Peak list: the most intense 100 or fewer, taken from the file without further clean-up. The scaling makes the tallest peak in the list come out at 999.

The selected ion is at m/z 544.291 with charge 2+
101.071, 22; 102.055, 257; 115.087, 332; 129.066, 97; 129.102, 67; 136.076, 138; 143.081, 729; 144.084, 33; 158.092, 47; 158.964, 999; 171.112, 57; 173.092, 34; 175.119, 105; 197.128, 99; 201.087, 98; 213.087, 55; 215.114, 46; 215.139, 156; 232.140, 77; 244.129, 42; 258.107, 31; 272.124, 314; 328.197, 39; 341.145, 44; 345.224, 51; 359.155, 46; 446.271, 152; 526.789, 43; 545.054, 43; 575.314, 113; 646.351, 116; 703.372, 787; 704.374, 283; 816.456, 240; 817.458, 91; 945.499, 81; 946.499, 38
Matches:
- AAEIGAETIGR, probability 99%
Formula: C45H78N14O17; Monoisotopic mass: 1086.5669 Da; Intensity explained: 77%; Cleavages seen: 9 of 10; From protein: Alpha globin (Hba-a3, A0A9K3Y8D0); Location: 22-32; Taxon: Rattus norvegicus; Precursor neutral mass: 1086.567 Da; Order not shown by the fragments: none
Fragment assignments: 101.071 [int. GA-CO]; 102.055 [imm E]; 115.087 [a2]; 129.066 [int. GA]; 143.081 [b2]; 144.084 [b2 M+1]; 158.092 [y1-NH3]; 171.112 [int. IG]; 173.092 [int. AE-CO]; 175.119 [y1]; 197.128 [int. TI-H2O]; 201.087 [int. AE]; 215.114 [y2-NH3]; 215.139 [int. TI]; 232.140 [y2]; 244.129 [a3]; 258.107 [int. GAE]; 272.124 [b3]; 328.197 [y3-NH3]; 345.224 [y3]; 359.155 [int. GAET]; 446.271 [y4]; 575.314 [y5]; 646.351 [y6]; 703.372 [y7]; 704.374 [y7 M+1]; 816.456 [y8]; 817.458 [y8 M+1]; 945.499 [y9]; 946.499 [y9 M+1]

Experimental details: The sample was obtained from Rattus norvegicus. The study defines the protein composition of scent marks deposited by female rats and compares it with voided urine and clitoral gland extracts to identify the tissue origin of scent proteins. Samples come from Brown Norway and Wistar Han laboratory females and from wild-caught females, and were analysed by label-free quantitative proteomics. Scent marks, urine or clitoral gland extracts diluted in 25 mM ammonium bicarbonate, in-solution trypsin digestion; nanoLC C18 (50 cm) 3-40% acetonitrile gradient, Q Exactive or Q Exactive HF, DDA top-10 HCD, label-free quantification. The sample: method: nanoLC-MS/MS, data-dependent acquisition, label-free. Protein digestion was performed with trypsin.